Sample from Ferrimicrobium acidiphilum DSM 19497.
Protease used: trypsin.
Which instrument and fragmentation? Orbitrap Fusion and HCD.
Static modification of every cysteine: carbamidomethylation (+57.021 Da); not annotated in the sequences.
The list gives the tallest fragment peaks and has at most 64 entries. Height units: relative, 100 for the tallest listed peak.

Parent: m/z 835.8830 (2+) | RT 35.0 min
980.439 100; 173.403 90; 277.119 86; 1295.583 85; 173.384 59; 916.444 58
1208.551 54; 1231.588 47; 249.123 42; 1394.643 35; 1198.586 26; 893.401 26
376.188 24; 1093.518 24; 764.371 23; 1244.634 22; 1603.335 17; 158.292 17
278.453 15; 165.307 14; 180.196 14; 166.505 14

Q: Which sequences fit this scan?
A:
1. FEVSDLSEIEAEM[Oxidation]R - confident

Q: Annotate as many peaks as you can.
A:
893.401 → y7
980.439 → y8
1093.518 → y9
1208.551 → y10
1295.583 → y11
1394.643 → y12
277.119 → b2
376.188 → b3
916.444 → y8-64
1231.588 → y11-64
249.123 → a2

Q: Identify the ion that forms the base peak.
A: m/z 980.439 is due to y8, that is, the last 8 residues (SEIEAEMR), charge 1+.

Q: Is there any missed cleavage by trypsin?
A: Zero.